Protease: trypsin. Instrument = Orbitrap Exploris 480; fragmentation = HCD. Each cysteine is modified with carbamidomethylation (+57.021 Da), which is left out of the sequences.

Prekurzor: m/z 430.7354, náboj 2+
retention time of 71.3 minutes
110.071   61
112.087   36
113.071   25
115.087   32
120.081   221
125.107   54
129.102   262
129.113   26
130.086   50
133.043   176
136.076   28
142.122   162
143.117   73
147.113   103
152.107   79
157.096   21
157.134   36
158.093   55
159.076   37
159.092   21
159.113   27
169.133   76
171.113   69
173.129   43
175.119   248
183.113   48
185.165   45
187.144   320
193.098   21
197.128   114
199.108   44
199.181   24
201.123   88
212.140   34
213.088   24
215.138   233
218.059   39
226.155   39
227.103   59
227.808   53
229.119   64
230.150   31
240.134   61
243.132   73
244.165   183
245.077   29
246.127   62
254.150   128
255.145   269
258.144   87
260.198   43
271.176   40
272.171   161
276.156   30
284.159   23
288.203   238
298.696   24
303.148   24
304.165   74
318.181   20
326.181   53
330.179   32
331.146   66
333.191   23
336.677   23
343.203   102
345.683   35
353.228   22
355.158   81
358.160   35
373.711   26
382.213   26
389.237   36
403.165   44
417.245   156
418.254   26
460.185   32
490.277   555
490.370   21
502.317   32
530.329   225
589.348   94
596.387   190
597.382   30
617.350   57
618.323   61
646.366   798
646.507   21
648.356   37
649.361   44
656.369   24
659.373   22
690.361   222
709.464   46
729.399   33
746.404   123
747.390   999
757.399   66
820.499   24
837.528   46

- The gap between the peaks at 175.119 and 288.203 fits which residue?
  A residue mass of 113.084, that of leucine or isoleucine (L/I), matches the observed gap of 113.084.

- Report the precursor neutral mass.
  859.456 Da. Working: subtract the proton mass 1.00728 from the m/z, then multiply by 2.

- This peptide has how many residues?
  Peptide length = 7 residues.

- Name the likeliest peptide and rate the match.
  LGCLEIR
Estimated confidence: 0.98

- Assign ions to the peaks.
  y1 = 175.119, y2 = 288.203, y3 = 417.245, y4 = 530.329, y5 = 690.361, y5++ = 345.683, b2 = 171.113, b3 = 331.146, y1-NH3 = 158.093, y2-NH3 = 271.176, y5-H2O++ = 336.677, a2 = 143.117, a3 = 303.148, internal CLE = 403.165, internal GCLE = 460.185, immonium R-NH3 = 112.087, immonium R = 129.113, immonium C(cam) = 133.043

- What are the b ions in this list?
  b2 and b3.

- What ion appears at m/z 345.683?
  The ion at m/z 345.683 is y5++, corresponding to the last 5 residues (CLEIR), charge 2+.

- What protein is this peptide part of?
  Focal adhesion kinase 1 (Ptk2, P34152), residues 171 to 177 (other genes whose proteins hold it: 1).

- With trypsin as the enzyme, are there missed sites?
  No, none.